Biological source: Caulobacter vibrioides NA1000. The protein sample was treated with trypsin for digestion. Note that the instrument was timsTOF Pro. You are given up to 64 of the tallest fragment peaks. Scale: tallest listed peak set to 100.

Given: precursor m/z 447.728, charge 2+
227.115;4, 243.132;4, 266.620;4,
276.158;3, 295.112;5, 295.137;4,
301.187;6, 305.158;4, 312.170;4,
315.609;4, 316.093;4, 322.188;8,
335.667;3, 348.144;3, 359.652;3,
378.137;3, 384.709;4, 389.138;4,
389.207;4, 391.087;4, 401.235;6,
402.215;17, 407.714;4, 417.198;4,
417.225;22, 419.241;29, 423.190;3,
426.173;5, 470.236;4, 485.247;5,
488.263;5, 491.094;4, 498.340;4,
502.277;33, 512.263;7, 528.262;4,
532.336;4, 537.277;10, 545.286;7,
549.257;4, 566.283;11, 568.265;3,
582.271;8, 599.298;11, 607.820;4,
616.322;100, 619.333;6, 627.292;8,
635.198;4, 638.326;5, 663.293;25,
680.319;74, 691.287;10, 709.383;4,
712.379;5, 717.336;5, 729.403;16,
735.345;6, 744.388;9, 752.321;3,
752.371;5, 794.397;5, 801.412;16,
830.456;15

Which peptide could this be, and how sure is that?
TLNM[Oxidation]PFR (prob. 0.99)

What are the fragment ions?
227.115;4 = unassigned, 243.132;4 = unassigned, 266.620;4 = unassigned,
276.158;3 = unassigned, 295.112;5 = unassigned, 295.137;4 = unassigned,
301.187;6 = a3, 305.158;4 = y2-NH3, 312.170;4 = unassigned,
315.609;4 = unassigned, 316.093;4 = unassigned, 322.188;8 = y2,
335.667;3 = unassigned, 348.144;3 = unassigned, 359.652;3 = unassigned,
378.137;3 = unassigned, 384.709;4 = unassigned, 389.138;4 = unassigned,
389.207;4 = unassigned, 391.087;4 = unassigned, 401.235;6 = unassigned,
402.215;17 = y3-NH3, 407.714;4 = unassigned, 417.198;4 = unassigned,
417.225;22 = unassigned, 419.241;29 = y3, 423.190;3 = unassigned,
426.173;5 = unassigned, 470.236;4 = unassigned, 485.247;5 = unassigned,
488.263;5 = unassigned, 491.094;4 = unassigned, 498.340;4 = unassigned,
502.277;33 = y4-CH4SO, 512.263;7 = unassigned, 528.262;4 = unassigned,
532.336;4 = unassigned, 537.277;10 = unassigned, 545.286;7 = unassigned,
549.257;4 = y4-NH3, 566.283;11 = y4, 568.265;3 = unassigned,
582.271;8 = unassigned, 599.298;11 = unassigned, 607.820;4 = unassigned,
616.322;100 = y5-CH4SO, 619.333;6 = unassigned, 627.292;8 = unassigned,
635.198;4 = unassigned, 638.326;5 = unassigned, 663.293;25 = y5-NH3,
680.319;74 = y5, 691.287;10 = unassigned, 709.383;4 = unassigned,
712.379;5 = unassigned, 717.336;5 = unassigned, 729.403;16 = y6-CH4SO,
735.345;6 = unassigned, 744.388;9 = unassigned, 752.321;3 = unassigned,
752.371;5 = unassigned, 794.397;5 = unassigned, 801.412;16 = unassigned,
830.456;15 = unassigned